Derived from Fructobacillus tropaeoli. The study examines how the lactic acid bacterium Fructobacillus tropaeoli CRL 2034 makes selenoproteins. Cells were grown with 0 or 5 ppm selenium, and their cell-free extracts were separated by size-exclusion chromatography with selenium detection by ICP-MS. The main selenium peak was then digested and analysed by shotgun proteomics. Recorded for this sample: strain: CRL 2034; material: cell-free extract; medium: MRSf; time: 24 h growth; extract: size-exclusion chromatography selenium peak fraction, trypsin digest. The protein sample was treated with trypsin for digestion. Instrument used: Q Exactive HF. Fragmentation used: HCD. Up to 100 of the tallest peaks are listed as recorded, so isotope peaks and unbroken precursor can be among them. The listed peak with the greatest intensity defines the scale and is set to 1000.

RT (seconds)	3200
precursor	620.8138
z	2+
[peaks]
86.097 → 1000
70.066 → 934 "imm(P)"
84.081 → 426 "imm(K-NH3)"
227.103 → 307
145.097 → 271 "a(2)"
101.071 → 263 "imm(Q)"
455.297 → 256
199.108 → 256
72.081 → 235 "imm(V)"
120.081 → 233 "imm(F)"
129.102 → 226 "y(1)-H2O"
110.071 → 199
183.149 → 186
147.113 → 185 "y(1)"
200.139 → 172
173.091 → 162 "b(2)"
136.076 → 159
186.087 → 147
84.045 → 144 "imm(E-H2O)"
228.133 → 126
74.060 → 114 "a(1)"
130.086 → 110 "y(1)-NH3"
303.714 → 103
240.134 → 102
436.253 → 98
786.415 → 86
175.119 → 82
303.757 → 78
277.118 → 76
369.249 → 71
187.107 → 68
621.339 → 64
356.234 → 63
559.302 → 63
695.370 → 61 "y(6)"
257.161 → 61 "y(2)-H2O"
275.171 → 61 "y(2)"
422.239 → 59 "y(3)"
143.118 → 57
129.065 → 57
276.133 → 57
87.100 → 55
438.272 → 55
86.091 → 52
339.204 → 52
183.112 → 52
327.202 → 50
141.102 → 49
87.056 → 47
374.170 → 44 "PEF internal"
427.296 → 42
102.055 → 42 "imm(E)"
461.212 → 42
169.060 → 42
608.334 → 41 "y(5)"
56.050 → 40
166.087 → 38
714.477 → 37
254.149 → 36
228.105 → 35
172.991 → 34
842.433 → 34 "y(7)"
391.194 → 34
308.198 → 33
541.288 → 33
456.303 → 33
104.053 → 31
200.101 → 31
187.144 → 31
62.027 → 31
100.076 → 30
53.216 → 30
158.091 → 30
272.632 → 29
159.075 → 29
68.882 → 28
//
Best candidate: TAPEFSSVFQK
Probability: 0.90
Other possibilities: -
Modified residues: none
Elemental formula: C57H85N13O18
Calculated monoisotopic mass: 1239.6136 Da
Explained intensity: 42%
Bonds covered: 7 of 10
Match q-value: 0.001
Measured neutral mass: 1239.613 Da